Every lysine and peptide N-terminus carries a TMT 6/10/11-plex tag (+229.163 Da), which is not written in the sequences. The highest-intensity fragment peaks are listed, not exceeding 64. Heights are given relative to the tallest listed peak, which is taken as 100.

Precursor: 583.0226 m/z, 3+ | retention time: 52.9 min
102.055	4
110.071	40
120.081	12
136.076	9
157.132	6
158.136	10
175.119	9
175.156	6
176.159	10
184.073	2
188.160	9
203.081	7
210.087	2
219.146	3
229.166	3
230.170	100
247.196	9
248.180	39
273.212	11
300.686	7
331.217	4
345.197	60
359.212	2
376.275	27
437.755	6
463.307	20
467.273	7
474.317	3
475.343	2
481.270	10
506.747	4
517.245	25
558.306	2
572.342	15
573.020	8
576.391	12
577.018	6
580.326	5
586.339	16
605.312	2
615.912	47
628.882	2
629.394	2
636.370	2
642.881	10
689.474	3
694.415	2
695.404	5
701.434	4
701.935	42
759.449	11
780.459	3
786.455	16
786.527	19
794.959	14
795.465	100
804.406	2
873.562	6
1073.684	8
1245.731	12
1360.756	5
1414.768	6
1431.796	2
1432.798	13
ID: N[+0.9840]GN[+0.9840]KSPLISK, probability 0.99
Mods: deamidation on N1 and deamidation on N3 | Matched intensity: 47% | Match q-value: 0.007 | Protein: GPI anchored micronemal antigen (gama, A0A193PDU9) | Species: Plasmodium falciparum | Observed mass: 1746.046 Da
Peak labels:
102.055	4 (?)
110.071	40 (?)
120.081	12 (?)
136.076	9 (?)
157.132	6 (?)
158.136	10 (?)
175.119	9 (?)
175.156	6 (?)
176.159	10 (?)
184.073	2 (?)
188.160	9 (?)
203.081	7 (?)
210.087	2 (?)
219.146	3 (?)
229.166	3 (?)
230.170	100 (cleaved tag)
247.196	9 (?)
248.180	39 (?)
273.212	11 (?)
300.686	7 (?)
331.217	4 (?)
345.197	60 (b1)
359.212	2 (?)
376.275	27 (y1)
437.755	6 (b4²⁺)
463.307	20 (y2)
467.273	7 (?)
474.317	3 (?)
475.343	2 (?)
481.270	10 (b5²⁺)
506.747	4 (?)
517.245	25 (b3)
558.306	2 (?)
572.342	15 (?)
573.020	8 (?)
576.391	12 (y3)
577.018	6 (parent-H2O³⁺)
580.326	5 (?)
586.339	16 (b7²⁺)
605.312	2 (?)
615.912	47 (y7²⁺)
628.882	2 (?)
629.394	2 (?)
636.370	2 (?)
642.881	10 (b8²⁺)
689.474	3 (y4)
694.415	2 (?)
695.404	5 (?)
701.434	4 (?)
701.935	42 (y9²⁺)
759.449	11 (?)
780.459	3 (?)
786.455	16 (?)
786.527	19 (y5)
794.959	14 (?)
795.465	100 (?)
804.406	2 (?)
873.562	6 (y6)
1073.684	8 (?)
1245.731	12 (?)
1360.756	5 (?)
1414.768	6 (?)
1431.796	2 (?)
1432.798	13 (?)

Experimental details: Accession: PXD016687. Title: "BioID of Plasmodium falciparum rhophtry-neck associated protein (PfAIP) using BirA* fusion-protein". Biological source: Plasmodium falciparum. Digestion: trypsin.